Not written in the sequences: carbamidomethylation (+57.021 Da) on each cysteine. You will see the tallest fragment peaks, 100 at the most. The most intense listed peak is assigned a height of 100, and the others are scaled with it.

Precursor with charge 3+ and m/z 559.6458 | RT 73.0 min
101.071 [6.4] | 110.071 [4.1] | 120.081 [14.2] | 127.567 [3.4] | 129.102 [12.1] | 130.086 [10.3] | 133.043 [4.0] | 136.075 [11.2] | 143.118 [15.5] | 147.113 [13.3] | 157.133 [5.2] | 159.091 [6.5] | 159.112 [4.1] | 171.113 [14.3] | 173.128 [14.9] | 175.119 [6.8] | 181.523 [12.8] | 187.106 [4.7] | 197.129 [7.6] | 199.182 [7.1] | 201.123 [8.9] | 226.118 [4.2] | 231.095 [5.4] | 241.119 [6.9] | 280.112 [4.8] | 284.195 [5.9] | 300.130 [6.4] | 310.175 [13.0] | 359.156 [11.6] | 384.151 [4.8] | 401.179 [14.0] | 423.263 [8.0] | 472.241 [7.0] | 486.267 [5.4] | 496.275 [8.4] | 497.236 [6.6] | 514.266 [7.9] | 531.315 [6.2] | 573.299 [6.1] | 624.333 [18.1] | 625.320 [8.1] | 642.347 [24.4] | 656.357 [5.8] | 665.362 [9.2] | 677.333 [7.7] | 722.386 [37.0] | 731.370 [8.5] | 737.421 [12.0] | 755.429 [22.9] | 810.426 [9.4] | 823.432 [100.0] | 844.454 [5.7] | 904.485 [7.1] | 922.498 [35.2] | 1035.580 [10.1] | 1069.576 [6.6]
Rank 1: VALTEQLVTGNQIYK, almost certain, 99%
PTMs: none
Formula: C75H125N19O24
Theoretical neutral mass: 1675.9145 Da
Error: +0.6 ppm
Share of listed intensity explained: 72%
Bond coverage: 10 of 14
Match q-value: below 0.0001
Source protein: Uncharacterized protein (TGME49_212090, S8GEJ3)
Position in protein: 228-242
Order taken from the database: V1-A2, T4-Q6, N11-Q12
Interpreted peaks: y1 147.113, y2 310.175, y3 423.263, y5 665.362, y6 722.386, y7 823.432, y8 922.498, y9 1035.580, b2 171.113, b3 284.195, b6 642.347, b7 755.429, y1-H2O 129.102, y1-NH3 130.086, y8-H2O 904.485, b5-H2O 496.275, b6-H2O 624.333, b6-NH3 625.320, b7-H2O 737.421, a2 143.118, VT-CO internal 173.128, VT internal 201.123, GNQ internal 300.130, TEQ internal 359.156, TGNQ internal 401.179, LTEQ internal 472.241, imm Q 101.071, imm Y 136.075

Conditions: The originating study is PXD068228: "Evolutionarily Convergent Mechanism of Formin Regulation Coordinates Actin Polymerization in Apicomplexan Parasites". The specimen is from Toxoplasma gondii ME49. Recorded for this sample: strain: ME49; extract: in-gel tryptic digest. Proteolytic enzyme: trypsin. The instrument used was Orbitrap Eclipse.